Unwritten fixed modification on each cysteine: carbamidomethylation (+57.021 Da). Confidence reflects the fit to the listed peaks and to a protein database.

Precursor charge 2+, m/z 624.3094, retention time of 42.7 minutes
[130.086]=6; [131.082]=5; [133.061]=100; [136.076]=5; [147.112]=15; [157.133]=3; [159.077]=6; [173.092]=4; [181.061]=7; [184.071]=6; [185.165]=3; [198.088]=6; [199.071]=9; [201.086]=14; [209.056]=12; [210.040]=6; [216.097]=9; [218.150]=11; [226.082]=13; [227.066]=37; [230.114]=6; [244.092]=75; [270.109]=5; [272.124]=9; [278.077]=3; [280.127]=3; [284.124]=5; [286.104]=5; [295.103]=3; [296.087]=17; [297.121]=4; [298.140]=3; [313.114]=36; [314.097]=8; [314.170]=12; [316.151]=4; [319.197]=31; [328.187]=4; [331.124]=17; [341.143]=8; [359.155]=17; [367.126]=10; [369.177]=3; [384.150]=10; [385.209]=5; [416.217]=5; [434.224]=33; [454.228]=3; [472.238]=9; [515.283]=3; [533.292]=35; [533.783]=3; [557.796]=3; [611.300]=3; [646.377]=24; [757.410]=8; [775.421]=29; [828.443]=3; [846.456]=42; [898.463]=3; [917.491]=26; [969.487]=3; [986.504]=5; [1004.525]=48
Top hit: DQSAAEIVDTAK
Confidence: 99%
Other candidates: none
Molecular formula: C51H86N14O22; Calculated mass: 1246.6041 Da; Error: +0.1 ppm; Cleavages seen: 10 of 11; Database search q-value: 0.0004; Cleavage: one end was not made by the enzyme; Residues whose order the peaks leave open: D1-Q2
Ions assigned: 147.112 -> y1 +K; 218.150 -> y2 +A; 319.197 -> y3 +T; 434.224 -> y4 +D; 533.292 -> y5 +V; 646.377 -> y6 +I; 775.421 -> y7 +E; 846.456 -> y8 +A; 917.491 -> y9 +A; 1004.525 -> y10 +S; 244.092 -> b2 +DQ; 331.124 -> b3 +S; 130.086 -> y1-NH3; 416.217 -> y4-H2O; 515.283 -> y5-H2O; 757.410 -> y7-H2O; 828.443 -> y8-H2O; 226.082 -> b2-H2O; 227.066 -> b2-NH3; 313.114 -> b3-H2O; 314.097 -> b3-NH3; 384.150 -> b4-H2O; 216.097 -> a2; 131.082 -> internal-SA-CO; 159.077 -> internal-SA; 173.092 -> internal-TA; 201.086 -> internal-AE; 230.114 -> internal-SAA; 272.124 -> internal-AAE; 298.140 -> internal-VDT-H2O; 314.170 -> internal-AEI; 316.151 -> internal-VDT; 328.187 -> internal-IVD; 359.155 -> internal-SAAE; 385.209 -> internal-AAEI

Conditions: Sample origin: Cupriavidus metallidurans CH34. Sample details: medium: Tris-buffered mineral salt medium with sodium gluconate. Protein digestion was performed with trypsin. The peptide ions were fragmented by HCD; the mass spectrometer was Orbitrap Exploris 480.